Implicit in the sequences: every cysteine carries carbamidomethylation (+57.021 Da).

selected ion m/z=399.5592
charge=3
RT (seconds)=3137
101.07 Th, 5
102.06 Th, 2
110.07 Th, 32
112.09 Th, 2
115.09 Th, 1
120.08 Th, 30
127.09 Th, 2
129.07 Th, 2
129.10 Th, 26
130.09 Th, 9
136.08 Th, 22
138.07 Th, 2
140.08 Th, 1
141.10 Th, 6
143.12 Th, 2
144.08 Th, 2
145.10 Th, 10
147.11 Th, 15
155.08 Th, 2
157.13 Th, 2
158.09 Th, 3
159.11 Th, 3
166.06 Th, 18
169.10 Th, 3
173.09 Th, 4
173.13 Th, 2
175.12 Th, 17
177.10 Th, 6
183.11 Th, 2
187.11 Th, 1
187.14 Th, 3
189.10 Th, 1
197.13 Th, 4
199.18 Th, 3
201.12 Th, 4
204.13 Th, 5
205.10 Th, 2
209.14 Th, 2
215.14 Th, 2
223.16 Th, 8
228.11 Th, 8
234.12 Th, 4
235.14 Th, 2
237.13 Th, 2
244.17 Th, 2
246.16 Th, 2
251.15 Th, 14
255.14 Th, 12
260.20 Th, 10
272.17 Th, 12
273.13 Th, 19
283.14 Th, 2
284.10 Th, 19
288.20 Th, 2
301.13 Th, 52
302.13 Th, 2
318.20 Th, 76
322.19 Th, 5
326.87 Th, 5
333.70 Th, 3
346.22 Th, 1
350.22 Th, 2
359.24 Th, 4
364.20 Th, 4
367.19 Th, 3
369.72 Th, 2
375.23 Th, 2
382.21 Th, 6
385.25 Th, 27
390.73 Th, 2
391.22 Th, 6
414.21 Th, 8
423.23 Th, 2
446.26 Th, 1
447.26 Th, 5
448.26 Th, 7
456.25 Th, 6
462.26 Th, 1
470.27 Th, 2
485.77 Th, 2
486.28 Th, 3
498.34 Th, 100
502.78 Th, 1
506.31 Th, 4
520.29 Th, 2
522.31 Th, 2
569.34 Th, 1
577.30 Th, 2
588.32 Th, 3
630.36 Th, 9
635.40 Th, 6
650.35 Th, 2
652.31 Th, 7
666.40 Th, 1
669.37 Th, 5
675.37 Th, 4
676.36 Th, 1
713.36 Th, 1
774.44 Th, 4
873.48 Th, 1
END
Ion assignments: 147.11 y1; 260.20 y2; 375.23 y3; 446.26 y4; 675.37 y6; 774.44 y7; 456.25 y8++; 173.09 b2; 423.23 b4; 522.31 b5; 129.10 y1-H2O; 130.09 y1-NH3; 155.08 b2-H2O; 145.10 a2; 101.07 Q immonium; 110.07 H immonium
Top candidate: TALHVTQADLK
Certainty: good
PTMs: none | Elemental formula: C52H89N15O17 | Theoretical neutral mass: 1195.6561 Da | Intensity explained: 17% | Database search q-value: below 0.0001 | Source protein: Isoform 2 of Mitochondrial Rho GTPase 1 (Rhot1, Q8BG51-2) | Residues: 623-633 | Protein's organism: Mus musculus | Neutral mass: 1195.656 Da | Order not shown by the fragments: T1-A2, T6-Q7

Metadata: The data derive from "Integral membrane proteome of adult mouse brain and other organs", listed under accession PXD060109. Species sampled: Mus musculus. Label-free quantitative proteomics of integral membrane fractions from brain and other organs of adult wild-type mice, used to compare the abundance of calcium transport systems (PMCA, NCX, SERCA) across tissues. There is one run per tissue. The sample: genotype: wild type; material: lung; extract: integral membrane fraction (carbonate-extracted); time: adult. Proteolytic enzyme: trypsin.